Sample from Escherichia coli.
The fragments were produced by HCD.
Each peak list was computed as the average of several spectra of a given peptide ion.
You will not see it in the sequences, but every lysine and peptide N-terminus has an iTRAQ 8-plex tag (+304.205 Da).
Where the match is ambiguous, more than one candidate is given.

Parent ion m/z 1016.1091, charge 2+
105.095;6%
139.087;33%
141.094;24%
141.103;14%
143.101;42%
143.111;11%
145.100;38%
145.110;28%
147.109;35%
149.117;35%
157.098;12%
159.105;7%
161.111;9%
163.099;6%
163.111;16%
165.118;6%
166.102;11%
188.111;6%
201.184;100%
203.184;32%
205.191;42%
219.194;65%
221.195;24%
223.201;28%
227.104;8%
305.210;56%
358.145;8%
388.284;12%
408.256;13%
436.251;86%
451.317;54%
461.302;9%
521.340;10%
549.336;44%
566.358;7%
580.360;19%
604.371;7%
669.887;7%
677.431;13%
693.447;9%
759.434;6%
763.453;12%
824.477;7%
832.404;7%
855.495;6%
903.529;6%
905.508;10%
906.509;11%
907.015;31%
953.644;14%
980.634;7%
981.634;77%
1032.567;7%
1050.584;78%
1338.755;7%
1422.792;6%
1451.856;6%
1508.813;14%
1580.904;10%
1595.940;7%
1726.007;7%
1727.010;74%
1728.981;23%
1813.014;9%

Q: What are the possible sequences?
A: {"MLKPEMIEK": "99%"}

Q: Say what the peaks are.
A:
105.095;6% ?
139.087;33% ?
141.094;24% ?
141.103;14% ?
143.101;42% ?
143.111;11% ?
145.100;38% ?
145.110;28% ?
147.109;35% ?
149.117;35% ?
157.098;12% ?
159.105;7% ?
161.111;9% ?
163.099;6% ?
163.111;16% ?
165.118;6% ?
166.102;11% ?
188.111;6% ?
201.184;100% ?
203.184;32% ?
205.191;42% ?
219.194;65% ?
221.195;24% ?
223.201;28% ?
227.104;8% ?
305.210;56% whole tag
358.145;8% int(PEM)
388.284;12% ?
408.256;13% a1
436.251;86% b1
451.317;54% y1
461.302;9% ?
521.340;10% a2
549.336;44% b2
566.358;7% ?
580.360;19% y2
604.371;7% b5^2+
669.887;7% b6^2+
677.431;13% ?
693.447;9% y3
759.434;6% ?
763.453;12% ?
824.477;7% y4
832.404;7% ?
855.495;6% ?
903.529;6% ?
905.508;10% ?
906.509;11% ?
907.015;31% ?
953.644;14% a3
980.634;7% ?
981.634;77% b3
1032.567;7% y6-18
1050.584;78% y6
1338.755;7% b6
1422.792;6% ?
1451.856;6% b7
1508.813;14% ?
1580.904;10% b8
1595.940;7% y8
1726.007;7% ?
1727.010;74% ?
1728.981;23% ?
1813.014;9% ?

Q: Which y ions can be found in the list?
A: y1, y2, y3, y4, y6 and y8.

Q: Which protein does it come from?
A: Bacterial non-heme ferritin (ftnA, P0A998), residues 1 to 9.

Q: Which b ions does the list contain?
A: b1, b2, b3, b5, b6, b7 and b8.

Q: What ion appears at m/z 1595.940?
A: m/z 1595.940 is y8: the last 8 residues (LKPEMIEK), charge 1+.